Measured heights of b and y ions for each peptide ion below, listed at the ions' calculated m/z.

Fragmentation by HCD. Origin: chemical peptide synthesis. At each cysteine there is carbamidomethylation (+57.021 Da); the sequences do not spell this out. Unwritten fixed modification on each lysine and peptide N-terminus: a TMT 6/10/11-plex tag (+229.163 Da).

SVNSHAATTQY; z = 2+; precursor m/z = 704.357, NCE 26
peak(613.820, 1.000) b10(2+)
peak(448.743, 0.540) b7(2+)
peak(896.479, 0.420) b7
peak(499.267, 0.400) b8(2+)
peak(754.405, 0.340) b5
peak(825.442, 0.340) b6
peak(549.791, 0.330) b9(2+)
peak(413.224, 0.310) b6(2+)
peak(997.526, 0.210) b8
peak(310.140, 0.190) y2
peak(377.706, 0.140) b5(2+)
peak(411.187, 0.120) y3
peak(1098.574, 0.120) b9
peak(617.346, 0.100) b4
peak(512.235, 0.090) y4
peak(583.272, 0.090) y5
peak(791.368, 0.070) y7
peak(654.309, 0.050) y6
peak(530.314, 0.040) b3

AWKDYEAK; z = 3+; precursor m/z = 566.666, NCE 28
peak(480.289, 1.000) b4(2+)
peak(739.419, 0.579) y4
peak(447.313, 0.316) y2
peak(699.395, 0.316) y7(2+)
peak(301.207, 0.263) b1
peak(626.342, 0.263) b6(2+)
peak(376.276, 0.237) y1
peak(854.446, 0.158) y5
peak(576.355, 0.132) y3
peak(487.287, 0.105) b2
peak(561.821, 0.105) b5(2+)
peak(606.355, 0.105) y6(2+)
peak(661.861, 0.105) b7(2+)
peak(422.776, 0.079) b3(2+)

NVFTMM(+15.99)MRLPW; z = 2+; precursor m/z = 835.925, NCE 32
peak(302.150, 1.000) y2
peak(344.213, 0.625) b1
peak(443.282, 0.625) b2
peak(628.811, 0.625) b8(2+)
peak(590.350, 0.250) b3
peak(685.353, 0.250) b9(2+)
peak(691.398, 0.250) b4
peak(702.376, 0.125) y5
peak(733.880, 0.125) b10(2+)
peak(822.438, 0.125) b5
peak(1228.568, 0.125) y9

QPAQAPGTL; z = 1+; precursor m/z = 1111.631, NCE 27
peak(725.414, 1.000) b5
peak(654.377, 0.430) b4
peak(754.409, 0.400) y8
peak(358.229, 0.340) b1
peak(387.224, 0.140) y4
peak(526.319, 0.120) b3
peak(980.536, 0.090) b8
peak(458.261, 0.050) y5
peak(455.282, 0.030) b2
peak(822.467, 0.020) b6
peak(879.489, 0.020) b7

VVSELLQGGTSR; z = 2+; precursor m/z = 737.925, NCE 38
peak(329.239, 1.000) b1
peak(1146.611, 0.720) y11
peak(757.466, 0.700) b5
peak(644.382, 0.660) b4
peak(1047.543, 0.450) y10
peak(428.307, 0.420) b2
peak(870.550, 0.370) b6
peak(175.119, 0.360) y1
peak(831.468, 0.330) y8
peak(477.242, 0.170) y5
peak(515.339, 0.160) b3
peak(718.384, 0.160) y7
peak(998.608, 0.150) b7
peak(605.300, 0.130) y6
peak(960.511, 0.120) y9
peak(420.220, 0.090) y4
peak(1300.731, 0.090) b11
peak(1112.651, 0.050) b9
peak(262.151, 0.040) y2
peak(363.199, 0.040) y3
peak(1055.630, 0.040) b8

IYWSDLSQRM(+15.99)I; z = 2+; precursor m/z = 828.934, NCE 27
peak(894.456, 1.000) b5
peak(763.413, 0.965) y6
peak(343.254, 0.744) b1
peak(689.869, 0.430) b9(2+)
peak(506.318, 0.384) b2
peak(1314.615, 0.326) y10
peak(692.397, 0.186) b3
peak(1007.540, 0.151) b6
peak(1151.551, 0.151) y9
peak(965.472, 0.140) y8
peak(779.429, 0.093) b4
peak(279.137, 0.081) y2
peak(650.329, 0.070) y5
peak(878.440, 0.070) y7
peak(1222.631, 0.070) b8
peak(1094.572, 0.058) b7
peak(435.238, 0.035) y3
peak(563.297, 0.023) y4

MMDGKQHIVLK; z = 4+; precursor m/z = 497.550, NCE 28
peak(429.563, 1.000) b7(3+)
peak(588.428, 0.807) y3
peak(575.312, 0.750) b6(2+)
peak(489.360, 0.602) y2
peak(467.258, 0.591) b8(3+)
peak(643.841, 0.523) b7(2+)
peak(500.281, 0.398) b9(3+)
peak(376.276, 0.227) y1
peak(460.975, 0.182) y8(3+)
peak(511.282, 0.136) b5(2+)
peak(607.278, 0.114) b3
peak(701.512, 0.114) y4
peak(419.789, 0.057) y5(2+)
peak(537.975, 0.045) b10(3+)
peak(492.251, 0.023) b2
peak(700.383, 0.023) b8(2+)
peak(294.718, 0.011) y3(2+)
peak(361.211, 0.011) b1

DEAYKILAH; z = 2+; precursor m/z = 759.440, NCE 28
peak(681.905, 1.000) b8(2+)
peak(646.387, 0.560) b7(2+)
peak(156.077, 0.470) y1
peak(1362.803, 0.200) b8
peak(589.845, 0.190) b6(2+)
peak(1291.766, 0.090) b7
peak(533.303, 0.080) b5(2+)
peak(1178.682, 0.080) b6
peak(345.197, 0.070) b1
peak(474.240, 0.070) b2
peak(545.277, 0.070) b3
peak(1065.598, 0.070) b5
peak(227.114, 0.060) y2
peak(1044.640, 0.050) y7
peak(1173.683, 0.050) y8
peak(340.198, 0.040) y3
peak(708.340, 0.040) b4
peak(810.540, 0.030) y5
peak(973.603, 0.030) y6
peak(453.282, 0.020) y4

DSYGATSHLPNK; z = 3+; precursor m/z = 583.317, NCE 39
peak(587.371, 1.000) y3
peak(911.431, 0.370) b7
peak(376.276, 0.220) y1
peak(824.399, 0.160) b6
peak(723.351, 0.140) b5
peak(490.319, 0.130) y2
peak(652.314, 0.110) b4
peak(524.748, 0.090) b8(2+)
peak(700.456, 0.090) y4
peak(294.189, 0.060) y3(2+)
peak(345.197, 0.040) b1
peak(595.292, 0.040) b3
peak(432.229, 0.030) b2
peak(1048.490, 0.020) b8
peak(350.731, 0.010) y4(2+)
peak(581.291, 0.010) b9(2+)